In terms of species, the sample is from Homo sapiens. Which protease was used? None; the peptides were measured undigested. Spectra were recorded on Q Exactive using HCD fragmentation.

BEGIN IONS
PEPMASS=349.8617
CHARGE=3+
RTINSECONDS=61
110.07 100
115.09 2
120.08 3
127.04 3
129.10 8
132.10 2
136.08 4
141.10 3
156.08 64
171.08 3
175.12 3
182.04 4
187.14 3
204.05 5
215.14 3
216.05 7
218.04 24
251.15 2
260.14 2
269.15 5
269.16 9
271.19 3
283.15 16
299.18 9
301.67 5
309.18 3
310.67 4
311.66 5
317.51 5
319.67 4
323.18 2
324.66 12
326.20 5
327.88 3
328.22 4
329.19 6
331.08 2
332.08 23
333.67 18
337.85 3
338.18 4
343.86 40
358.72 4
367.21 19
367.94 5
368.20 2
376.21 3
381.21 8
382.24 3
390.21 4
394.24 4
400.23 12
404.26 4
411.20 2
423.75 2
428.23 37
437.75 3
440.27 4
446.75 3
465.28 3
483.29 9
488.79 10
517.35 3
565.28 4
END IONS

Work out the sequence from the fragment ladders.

The precursor has m/z 349.8617 and charge 3+, which gives a neutral mass of 1046.563 Da.

Reading the y ions from the C-terminus, with water plus a proton (19.018) as the start:
y1 156.08: +137.06 = H
y2 269.16: +113.08 = L/I
y3 382.24: +113.08 = L/I
y4 483.29: +101.05 = T
From the final y ion to the whole peptide (MH+): 564.28 = a stretch of undetermined residues

b series from the N-terminal end, starting value H+ (1.007):
b 299.18: +298.17 = a stretch of undetermined residues
b 428.23: +129.05 = E
b 565.28: +137.05 = H

Partial sequence: {298.17}EHTLLH. Each L may be isoleucine.

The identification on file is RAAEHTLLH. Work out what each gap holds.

298.17 Da is RAA, whose residues add up to 298.175.
Calculated mass 1046.562 Da; observed 1046.563 Da.

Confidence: 99%
Assigned peaks: Imm-H (110.07); y1 (156.08); precursor-H2O+++ (343.86); b4 (428.23); b6++ (333.67); b5++ (283.15); b6-H2O++ (324.66); a4 (400.23); y2 (269.16); b3 (299.18); y4 (483.29); b7-H2O++ (381.21); y5-H2O++ (301.67); b7++ (390.21); b5 (565.28); y3 (382.24); a3 (271.19); b8++ (446.75); TL internal (215.14); y4-H2O (465.28); b8-H2O++ (437.75); TL-CO internal (187.14); y2-H2O (251.15); b4-NH3 (411.20)